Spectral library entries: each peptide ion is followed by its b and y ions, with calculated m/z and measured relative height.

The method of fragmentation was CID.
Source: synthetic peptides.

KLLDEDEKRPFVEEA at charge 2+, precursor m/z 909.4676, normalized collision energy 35
348.140	27	y3+
355.270	52	b3+
422.208	9	b7++
424.219	29	y7++
447.209	27	y4+
470.297	228	b4+
486.256	7	b8++
488.267	16	y8++
552.788	10	y9++
564.306	15	b9++
594.277	9	y5+
599.340	68	b5+
610.301	22	y10++
674.823	68	y11++
686.367	99	b11++
691.330	290	y6+
714.367	293	b6+
732.336	73	y12++
735.901	436	b12++
788.878	520	y13++
800.422	671	b13++
843.409	297	b7+
845.420	620	y14++
847.431	415	y7+
864.944	999	b14++
971.504	205	b8+
975.526	468	y8+
1104.568	439	y9+
1127.605	413	b9+
1219.595	218	y10+
1224.658	7	b10+
1348.638	385	y11+
1371.727	30	b11+
1463.665	205	y12+
1470.795	31	b12+
1576.749	113	y13+
1599.838	11	b13+
1689.833	31	y14+
1728.880	1	b14+

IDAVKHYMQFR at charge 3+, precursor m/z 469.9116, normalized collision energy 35
175.119	11	y1+
225.627	2	y3++
229.118	107	b2+
291.147	3	y4++
300.155	29	b3+
322.187	21	y2+
332.692	11	b6++
372.679	76	y5++
399.224	13	b4+
414.224	32	b7++
441.208	132	y6++
450.246	105	y3+
479.744	11	b8++
505.255	78	y7++
527.319	7	b5+
543.774	5	b9++
554.790	104	y8++
581.286	93	y4+
590.308	489	y9++
617.308	6	b10++
647.822	999	y10++
664.378	13	b6+
744.350	54	y5+
827.441	6	b7+
881.409	70	y6+
958.482	1	b8+
1009.504	4	y7+
1086.540	1	b9+

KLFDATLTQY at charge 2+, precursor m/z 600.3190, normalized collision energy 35
182.081	188	y1+
242.186	31	b2+
288.163	3	b5++
310.140	263	y2+
338.687	3	b6++
389.255	109	b3+
395.229	38	b7++
411.187	402	y3+
445.753	225	b8++
504.282	122	b4+
509.782	323	b9++
524.271	237	y4+
575.319	432	b5+
625.319	280	y5+
676.366	401	b6+
696.356	70	y6+
789.451	999	b7+
811.383	104	y7+
890.498	689	b8+
958.452	60	y8+
1018.557	974	b9+
1071.536	3	y9+

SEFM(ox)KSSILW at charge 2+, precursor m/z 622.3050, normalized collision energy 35
205.097	285	y1+
217.082	49	b2+
318.181	369	y2+
320.144	3	b5++
364.150	38	b3+
367.216	4	y6++
407.176	5	b7++
431.265	28	y3+
440.733	9	y7++
463.718	67	b8++
511.186	212	b4+
514.268	746	y8++
518.297	24	y4+
520.260	274	b9++
578.789	18	y9++
605.329	105	y5+
639.281	66	b5+
726.313	48	b6+
733.424	102	y6+
813.345	57	b7+
880.460	87	y7+
926.429	564	b8+
1027.528	131	y8+
1039.513	999	b9+
1156.571	1	y9+

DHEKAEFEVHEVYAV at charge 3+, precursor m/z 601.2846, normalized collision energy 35
189.123	16	y2+
253.093	9	b2+
291.138	1	b5++
352.187	22	y3+
359.182	4	y6++
382.136	4	b3+
429.193	9	b7++
451.255	8	y4+
473.237	6	y8++
493.714	13	b8++
510.231	4	b4+
543.249	141	b9++
580.298	13	y5+
581.268	9	b5+
611.293	1	y10++
611.778	5	b10++
646.812	1	y11++
676.299	28	b11++
710.310	5	b6+
717.357	29	y6+
725.833	244	b12++
775.380	11	y13++
807.365	456	b13++
816.425	12	y7+
842.884	999	b14++
843.910	181	y14++
857.379	4	b7+
945.468	5	y8+
986.421	8	b8+
1085.490	5	b9+
1092.536	1	y9+
1222.549	1	b10+
1450.660	1	b12+

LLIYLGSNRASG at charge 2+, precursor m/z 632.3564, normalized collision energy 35
227.175	161	b2+
234.108	24	y3+
296.146	6	y6++
340.259	149	b3+
381.199	7	y8++
390.210	124	y4+
462.730	16	y9++
503.323	325	b4+
504.252	155	y5+
515.806	403	b9++
519.272	218	y10++
551.324	473	b10++
575.814	10	y11++
591.284	184	y6+
594.840	612	b11++
616.407	543	b5+
648.306	999	y7+
673.428	112	b6+
760.460	40	b7+
761.390	342	y8+
874.503	16	b8+
924.453	364	y9+
1030.604	112	b9+
1037.537	157	y10+
1101.641	162	b10+

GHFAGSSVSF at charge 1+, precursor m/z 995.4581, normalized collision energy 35
342.156	65	b3+
352.187	1	y3+
413.193	90	b4+
439.219	8	y4+
470.215	67	b5+
526.251	1	y5+
557.247	188	b6+
583.272	18	y6+
644.279	161	b7+
654.309	90	y7+
743.347	999	b8+
801.378	223	y8+
830.379	620	b9+
938.437	13	y9+

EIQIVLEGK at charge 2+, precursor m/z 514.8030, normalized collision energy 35
147.113	1	y1+
204.134	116	y2+
243.134	41	b2+
273.168	1	y5++
333.177	362	y3+
371.193	54	b3+
393.740	114	y7++
446.261	999	y4+
450.282	5	y8++
484.277	45	b4+
545.329	909	y5+
583.345	59	b5+
658.413	291	y6+
696.429	58	b6+
786.472	251	y7+
825.472	40	b7+
882.493	7	b8+
899.556	1	y8+